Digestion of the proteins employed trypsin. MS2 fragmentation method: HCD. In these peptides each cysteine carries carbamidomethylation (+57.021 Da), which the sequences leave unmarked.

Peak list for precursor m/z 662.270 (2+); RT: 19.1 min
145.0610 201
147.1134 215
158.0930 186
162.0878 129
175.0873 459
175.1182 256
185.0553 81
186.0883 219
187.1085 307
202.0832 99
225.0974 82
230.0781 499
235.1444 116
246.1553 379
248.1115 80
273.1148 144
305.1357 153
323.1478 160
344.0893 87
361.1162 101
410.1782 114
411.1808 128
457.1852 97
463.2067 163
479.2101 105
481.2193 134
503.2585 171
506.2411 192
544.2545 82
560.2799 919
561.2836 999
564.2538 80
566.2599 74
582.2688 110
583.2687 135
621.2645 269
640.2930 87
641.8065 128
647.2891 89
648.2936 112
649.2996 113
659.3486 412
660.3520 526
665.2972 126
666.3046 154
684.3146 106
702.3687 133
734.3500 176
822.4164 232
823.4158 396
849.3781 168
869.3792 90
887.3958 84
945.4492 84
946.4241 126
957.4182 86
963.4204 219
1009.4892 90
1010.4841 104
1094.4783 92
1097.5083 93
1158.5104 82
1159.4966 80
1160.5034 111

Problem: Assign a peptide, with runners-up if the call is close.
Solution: DNMNDIDNNMK
P(correct): 0.99
Lower-ranked matches: nothing close

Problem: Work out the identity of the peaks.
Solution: 230.0781 is b2, 621.2645 is y5, 963.4204 is y8, 147.1134 is y1, 506.2411 is y4, 734.3500 is y6, 849.3781 is y7, 361.1162 is b3, 202.0832 is a2, 1094.4783 is y9, 344.0893 is b3-NH3

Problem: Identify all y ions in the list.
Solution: y1, y4, y5, y6, y7, y8 and y9.

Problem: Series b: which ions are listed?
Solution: b2 and b3.

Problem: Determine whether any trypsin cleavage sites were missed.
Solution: Zero.

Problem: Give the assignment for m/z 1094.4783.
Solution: The peak at m/z 1094.4783 is y9: the last 9 residues (MNDIDNNMK), charge 1+.